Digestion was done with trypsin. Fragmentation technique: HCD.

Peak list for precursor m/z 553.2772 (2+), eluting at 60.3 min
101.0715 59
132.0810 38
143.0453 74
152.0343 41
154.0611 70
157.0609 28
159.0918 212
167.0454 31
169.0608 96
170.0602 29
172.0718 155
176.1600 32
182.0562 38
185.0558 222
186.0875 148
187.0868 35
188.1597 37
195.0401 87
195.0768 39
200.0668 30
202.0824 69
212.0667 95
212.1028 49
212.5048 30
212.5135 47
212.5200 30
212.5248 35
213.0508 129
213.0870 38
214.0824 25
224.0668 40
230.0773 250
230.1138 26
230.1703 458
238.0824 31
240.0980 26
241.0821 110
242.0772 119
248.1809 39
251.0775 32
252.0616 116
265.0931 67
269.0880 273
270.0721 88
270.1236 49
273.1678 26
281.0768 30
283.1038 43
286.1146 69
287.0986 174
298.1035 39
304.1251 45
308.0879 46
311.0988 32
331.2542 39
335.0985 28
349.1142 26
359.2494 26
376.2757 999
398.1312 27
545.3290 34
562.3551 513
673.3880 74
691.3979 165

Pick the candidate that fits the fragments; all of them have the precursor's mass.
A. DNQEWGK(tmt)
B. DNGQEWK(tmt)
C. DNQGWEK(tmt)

Answer: B
Counting the matched b and y ions gives 2 for A, 5 for B and 3 for C.

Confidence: 0.98
Peaks accounted for: 376.2757 -> y1; 562.3551 -> y2; 230.1703 -> cleaved tag; 269.0880 -> b3-H2O; 230.0773 -> b2; 159.0918 -> imm W; 287.0986 -> b3; 691.3979 -> y3; 172.0718 -> int. NG; 186.0875 -> int. GQ; 213.0508 -> b2-NH3; 212.0667 -> b2-H2O; 270.0721 -> b3-NH3; 673.3880 -> y3-H2O; 202.0824 -> a2; 101.0715 -> imm Q; 545.3290 -> y2-NH3; 398.1312 -> b4-NH3; 359.2494 -> y1-NH3